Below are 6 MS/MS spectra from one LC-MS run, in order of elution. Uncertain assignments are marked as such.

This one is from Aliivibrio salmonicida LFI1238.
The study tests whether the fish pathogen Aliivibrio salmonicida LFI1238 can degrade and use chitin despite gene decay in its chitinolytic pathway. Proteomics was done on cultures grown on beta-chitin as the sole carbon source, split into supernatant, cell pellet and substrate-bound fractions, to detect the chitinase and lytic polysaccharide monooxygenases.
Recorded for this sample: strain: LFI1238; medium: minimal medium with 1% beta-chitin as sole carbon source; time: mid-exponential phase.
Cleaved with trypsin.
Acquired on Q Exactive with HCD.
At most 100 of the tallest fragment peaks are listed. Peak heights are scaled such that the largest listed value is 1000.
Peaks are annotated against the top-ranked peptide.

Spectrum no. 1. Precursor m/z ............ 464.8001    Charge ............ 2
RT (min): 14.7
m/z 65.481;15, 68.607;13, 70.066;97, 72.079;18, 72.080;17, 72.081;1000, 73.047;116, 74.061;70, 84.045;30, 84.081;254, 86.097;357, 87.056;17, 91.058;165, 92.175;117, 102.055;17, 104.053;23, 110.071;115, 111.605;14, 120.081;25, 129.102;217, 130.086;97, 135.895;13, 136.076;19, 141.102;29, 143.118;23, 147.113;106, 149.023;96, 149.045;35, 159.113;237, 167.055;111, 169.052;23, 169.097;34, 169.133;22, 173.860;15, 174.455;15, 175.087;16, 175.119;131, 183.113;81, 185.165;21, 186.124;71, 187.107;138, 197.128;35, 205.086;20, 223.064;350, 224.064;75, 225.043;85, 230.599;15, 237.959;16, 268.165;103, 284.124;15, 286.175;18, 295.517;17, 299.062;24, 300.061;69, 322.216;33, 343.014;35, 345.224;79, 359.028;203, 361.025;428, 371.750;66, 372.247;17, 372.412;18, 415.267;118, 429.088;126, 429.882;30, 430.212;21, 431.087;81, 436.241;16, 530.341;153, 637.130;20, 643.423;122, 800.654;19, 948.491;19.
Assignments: nothing assigned
ID: unidentified
Measured neutral mass: 927.586 Da

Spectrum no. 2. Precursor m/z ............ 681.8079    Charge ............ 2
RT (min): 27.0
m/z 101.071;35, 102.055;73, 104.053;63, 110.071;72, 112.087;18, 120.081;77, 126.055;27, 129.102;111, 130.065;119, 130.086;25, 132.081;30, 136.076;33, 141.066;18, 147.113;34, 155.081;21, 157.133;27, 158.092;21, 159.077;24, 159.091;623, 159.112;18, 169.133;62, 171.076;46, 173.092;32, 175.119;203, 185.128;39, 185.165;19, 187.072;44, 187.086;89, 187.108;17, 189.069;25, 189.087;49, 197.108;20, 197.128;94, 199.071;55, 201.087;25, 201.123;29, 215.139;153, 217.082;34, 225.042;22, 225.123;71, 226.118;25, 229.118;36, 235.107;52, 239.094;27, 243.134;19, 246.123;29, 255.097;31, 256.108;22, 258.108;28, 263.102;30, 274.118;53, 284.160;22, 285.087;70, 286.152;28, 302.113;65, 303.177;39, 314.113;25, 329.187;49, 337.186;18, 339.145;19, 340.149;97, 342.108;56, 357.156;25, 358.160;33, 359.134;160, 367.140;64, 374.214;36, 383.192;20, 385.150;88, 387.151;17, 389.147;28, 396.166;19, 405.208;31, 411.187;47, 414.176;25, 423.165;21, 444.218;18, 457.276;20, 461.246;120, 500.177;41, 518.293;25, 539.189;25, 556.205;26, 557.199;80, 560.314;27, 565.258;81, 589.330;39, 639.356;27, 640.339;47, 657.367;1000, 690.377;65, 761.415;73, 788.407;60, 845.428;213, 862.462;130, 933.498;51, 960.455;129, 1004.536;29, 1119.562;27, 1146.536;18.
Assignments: 657.367 y6, 159.091 immonium W, 845.428 y8, 175.119 y1, 359.134 int WDG, 960.455 y9, 461.246 y4, 197.128 int PV, 385.150 b3-H2O, 565.258 y10-NH3^2, 557.199 b5-H2O, 102.055 a1, 302.113 int WD, 104.053 immonium M, 169.133 int PV-CO, 788.407 y7, 199.071 b2-H2O, 274.118 int SW, 329.187 y6^2, 189.087 a2, 640.339 y6-NH3, 500.177 b4-H2O, 303.177 y2, 374.214 y3, 101.071 immonium Q, 217.082 b2, 246.123 int SW-CO, 389.147 int SWD, 286.152 y2-NH3, 560.314 y5, 639.356 y6-H2O, 189.069 int GM, 159.077 int SA, 256.108 int SW-H2O, 284.160 int PVS, 158.092 y1-NH3, 141.066 int SA-H2O, 112.087 immonium R-NH3, 444.218 y4-NH3, 1146.536 y10, 159.112 int VS-CO, 187.108 int VS
ID: ESWDGMPVSAQR (almost certain)
Calculated monoisotopic mass: 1361.6034 Da
Intensity explained: 61%
Measured neutral mass: 1361.601 Da
Probable co-eluting peptide: ELDAATATAITER/2 at m/z 681.35, with 243.134 b2, 358.160 b3, 405.208 y3, 518.293 y4, 589.330 y5, 690.377 y6, 761.415 y7, 862.462 y8, 933.498 y9, 1004.536 y10, 1119.562 y11

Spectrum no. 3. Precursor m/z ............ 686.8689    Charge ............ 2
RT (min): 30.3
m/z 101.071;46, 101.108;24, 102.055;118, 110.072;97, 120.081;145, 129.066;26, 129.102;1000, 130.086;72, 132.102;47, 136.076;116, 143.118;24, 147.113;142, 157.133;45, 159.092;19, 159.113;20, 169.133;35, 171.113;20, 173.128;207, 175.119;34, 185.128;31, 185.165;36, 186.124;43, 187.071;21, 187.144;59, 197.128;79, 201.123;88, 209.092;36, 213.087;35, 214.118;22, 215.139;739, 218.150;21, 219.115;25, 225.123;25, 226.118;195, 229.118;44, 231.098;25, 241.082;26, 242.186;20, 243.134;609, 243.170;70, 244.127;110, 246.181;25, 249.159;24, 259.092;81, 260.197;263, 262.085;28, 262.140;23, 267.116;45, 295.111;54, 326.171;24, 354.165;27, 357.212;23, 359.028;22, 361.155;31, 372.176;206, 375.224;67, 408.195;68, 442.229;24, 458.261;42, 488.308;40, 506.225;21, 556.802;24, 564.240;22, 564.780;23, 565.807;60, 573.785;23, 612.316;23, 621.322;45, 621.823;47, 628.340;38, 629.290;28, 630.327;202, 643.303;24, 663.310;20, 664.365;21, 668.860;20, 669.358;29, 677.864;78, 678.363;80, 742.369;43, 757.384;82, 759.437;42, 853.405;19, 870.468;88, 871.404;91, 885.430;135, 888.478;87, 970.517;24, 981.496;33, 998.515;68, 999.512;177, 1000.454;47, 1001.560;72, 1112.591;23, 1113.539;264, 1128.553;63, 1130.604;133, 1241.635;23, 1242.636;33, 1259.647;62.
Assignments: 215.139 a2, 243.134 b2, 1113.539 b9, 260.197 y2, 372.176 b3, 630.327 y10^2, 885.430 b7, 1130.604 y9, 102.055 immonium E, 244.127 int DK, 201.123 int DL-CO, 870.468 y7-H2O, 888.478 y7, 259.092 int EE, 678.363 parent-NH3^2, 677.864 parent-H2O^2, 1001.560 y8, 243.170 y2-NH3, 998.515 b8, 375.224 y3, 1259.647 y10, 565.807 y9^2, 132.102 y1, 621.823 b10^2 13C, 621.322 b10^2, 229.118 int DL, 759.437 y6, 488.308 y4, 1242.636 b10 13C, 981.496 b8-NH3, 354.165 b3-H2O, 241.082 int EE-H2O, 225.123 b2-H2O, 231.098 int EE-CO, 556.802 y9-H2O^2, 970.517 a8, 101.108 immonium K, 1241.635 b10, 612.316 b10-H2O^2, 357.212 y3-H2O, 1112.591 y9-H2O, 242.186 y2-H2O
ID: IEEIERDLDKL (almost certain)
Calculated monoisotopic mass: 1371.7246 Da
Intensity explained: 53%
Measured neutral mass: 1371.723 Da

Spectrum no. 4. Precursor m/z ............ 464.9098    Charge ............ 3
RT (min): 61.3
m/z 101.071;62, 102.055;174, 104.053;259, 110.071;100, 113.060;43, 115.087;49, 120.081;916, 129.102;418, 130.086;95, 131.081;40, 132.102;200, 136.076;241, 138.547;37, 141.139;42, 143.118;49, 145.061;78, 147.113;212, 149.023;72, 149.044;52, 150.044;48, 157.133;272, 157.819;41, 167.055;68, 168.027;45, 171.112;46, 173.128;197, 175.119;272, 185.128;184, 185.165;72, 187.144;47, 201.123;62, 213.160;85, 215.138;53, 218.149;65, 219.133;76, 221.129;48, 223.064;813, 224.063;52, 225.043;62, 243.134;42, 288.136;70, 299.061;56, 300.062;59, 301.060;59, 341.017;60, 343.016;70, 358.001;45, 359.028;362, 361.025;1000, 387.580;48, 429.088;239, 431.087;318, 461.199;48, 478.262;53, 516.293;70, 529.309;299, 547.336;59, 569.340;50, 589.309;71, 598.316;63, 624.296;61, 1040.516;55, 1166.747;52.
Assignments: nothing assigned
ID: no reliable match
Measured neutral mass: 1391.708 Da

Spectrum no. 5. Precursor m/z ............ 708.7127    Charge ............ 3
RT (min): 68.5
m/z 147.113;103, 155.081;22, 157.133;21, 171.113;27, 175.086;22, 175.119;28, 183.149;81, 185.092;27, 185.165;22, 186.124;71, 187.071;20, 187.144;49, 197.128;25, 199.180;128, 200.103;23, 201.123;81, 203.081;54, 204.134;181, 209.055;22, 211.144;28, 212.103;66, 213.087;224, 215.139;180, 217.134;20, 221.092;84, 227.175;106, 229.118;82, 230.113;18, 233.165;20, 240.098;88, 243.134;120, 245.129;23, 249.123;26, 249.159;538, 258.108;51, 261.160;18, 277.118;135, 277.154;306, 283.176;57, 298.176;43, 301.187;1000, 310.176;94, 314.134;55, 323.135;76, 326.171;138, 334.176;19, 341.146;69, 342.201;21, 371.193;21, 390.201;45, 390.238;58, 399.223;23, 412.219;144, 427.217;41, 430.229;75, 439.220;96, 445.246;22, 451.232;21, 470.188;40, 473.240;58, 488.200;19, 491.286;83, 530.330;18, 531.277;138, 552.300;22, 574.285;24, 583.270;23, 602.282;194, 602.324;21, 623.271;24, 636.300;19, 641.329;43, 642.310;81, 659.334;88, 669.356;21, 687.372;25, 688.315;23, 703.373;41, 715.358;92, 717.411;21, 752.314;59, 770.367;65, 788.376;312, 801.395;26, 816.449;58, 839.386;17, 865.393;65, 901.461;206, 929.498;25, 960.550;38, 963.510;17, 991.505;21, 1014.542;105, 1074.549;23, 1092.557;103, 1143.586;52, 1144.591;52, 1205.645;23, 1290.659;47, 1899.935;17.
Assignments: nothing assigned
ID: unidentified
Measured neutral mass: 2123.116 Da

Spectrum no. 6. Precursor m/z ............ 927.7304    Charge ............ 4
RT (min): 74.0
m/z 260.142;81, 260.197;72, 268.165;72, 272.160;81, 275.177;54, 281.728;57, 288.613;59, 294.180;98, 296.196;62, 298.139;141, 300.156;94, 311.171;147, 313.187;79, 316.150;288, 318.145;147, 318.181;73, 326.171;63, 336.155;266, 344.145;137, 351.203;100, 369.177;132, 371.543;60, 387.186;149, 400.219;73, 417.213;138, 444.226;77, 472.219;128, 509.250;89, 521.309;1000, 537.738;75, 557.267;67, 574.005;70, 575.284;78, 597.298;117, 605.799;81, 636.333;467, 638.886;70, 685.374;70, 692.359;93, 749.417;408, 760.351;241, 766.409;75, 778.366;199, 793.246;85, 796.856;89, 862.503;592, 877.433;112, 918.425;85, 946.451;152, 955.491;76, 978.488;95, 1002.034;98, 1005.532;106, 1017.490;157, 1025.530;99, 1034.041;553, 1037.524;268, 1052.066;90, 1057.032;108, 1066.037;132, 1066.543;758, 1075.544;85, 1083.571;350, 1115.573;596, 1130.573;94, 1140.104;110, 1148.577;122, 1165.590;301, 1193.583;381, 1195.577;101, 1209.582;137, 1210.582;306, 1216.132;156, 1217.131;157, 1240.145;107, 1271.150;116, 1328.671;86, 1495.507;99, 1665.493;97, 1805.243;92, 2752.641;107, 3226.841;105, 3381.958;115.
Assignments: nothing assigned
ID: unassigned
Measured neutral mass: 3706.892 Da